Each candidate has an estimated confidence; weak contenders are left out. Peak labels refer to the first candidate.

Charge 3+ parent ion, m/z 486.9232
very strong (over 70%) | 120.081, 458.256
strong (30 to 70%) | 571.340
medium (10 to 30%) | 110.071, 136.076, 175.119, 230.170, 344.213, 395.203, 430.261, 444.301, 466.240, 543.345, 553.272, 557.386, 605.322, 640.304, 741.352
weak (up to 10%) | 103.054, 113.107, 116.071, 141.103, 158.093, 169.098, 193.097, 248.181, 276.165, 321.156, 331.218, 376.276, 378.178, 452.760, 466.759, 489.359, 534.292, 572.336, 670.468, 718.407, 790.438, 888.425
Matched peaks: 458.256 [b2], 120.081 [immonium F], 571.340 [b3], 741.352 [y7], 640.304 [y6], 430.261 [a2], 543.345 [a3], 344.213 [b1], 230.170 [intact tag], 175.119 [y1], 136.076 [immonium Y], 553.272 [y5], 466.240 [y4], 395.203 [y3], 158.093 [y1-NH3], 718.407 [b4], 378.178 [y3-NH3], 888.425 [y8], 321.156 [y2-NH3]
Best candidate: (tmt)-NNLFTSSAGYR
Reliability: firm, 99%
Modifications: a TMT 6/10/11-plex tag on the N-terminus
Elemental formula: C61[13C]4H100N17[15N]O20
Calculated mass: 1457.7466 Da
Mass error: +0.8 ppm
Share of listed intensity explained: 73%
Bond coverage: 9 of 10
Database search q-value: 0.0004
Protein's organism: Homo sapiens
Precursor neutral mass: 1457.748 Da
Order not shown by the fragments: G9-Y10

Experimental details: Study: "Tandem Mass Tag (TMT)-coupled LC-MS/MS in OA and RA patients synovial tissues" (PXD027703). The origin of the sample is Homo sapiens. Sample details: run type: fraction series; material: synovial tissue; mixed groups: rheumatoid arthritis pools and osteoarthritis pools; extract: high pH reversed-phase peptide fraction. Protein digestion was performed with trypsin. MS instrument: Q Exactive | fragmentation: HCD.